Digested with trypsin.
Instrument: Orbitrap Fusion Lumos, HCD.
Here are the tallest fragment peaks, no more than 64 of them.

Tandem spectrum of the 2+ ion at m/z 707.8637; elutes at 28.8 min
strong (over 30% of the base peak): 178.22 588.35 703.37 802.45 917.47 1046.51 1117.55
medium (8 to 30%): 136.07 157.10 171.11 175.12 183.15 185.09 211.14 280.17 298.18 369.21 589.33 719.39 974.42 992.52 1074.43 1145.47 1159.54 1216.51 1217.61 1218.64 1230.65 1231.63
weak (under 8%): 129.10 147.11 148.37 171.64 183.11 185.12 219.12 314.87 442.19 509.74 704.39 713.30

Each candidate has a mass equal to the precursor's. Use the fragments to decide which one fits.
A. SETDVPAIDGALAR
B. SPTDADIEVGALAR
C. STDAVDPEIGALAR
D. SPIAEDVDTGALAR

Final answer: D, SPIAEDVDTGALAR.

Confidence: almost certain
Fragment matches: y_1 = 175.12 | y_6 = 588.35 | y_7 = 703.37 | y_8 = 802.45 | y_9 = 917.47 | y_10 = 1046.51 | y_11 = 1117.55 | y_12 = 1230.65 | b_2 = 185.09 | b_3 = 298.18 | b_4 = 369.21 | b_3-H2O = 280.17 | a_2 = 157.10 | int PI-CO = 183.15 | int PI = 211.14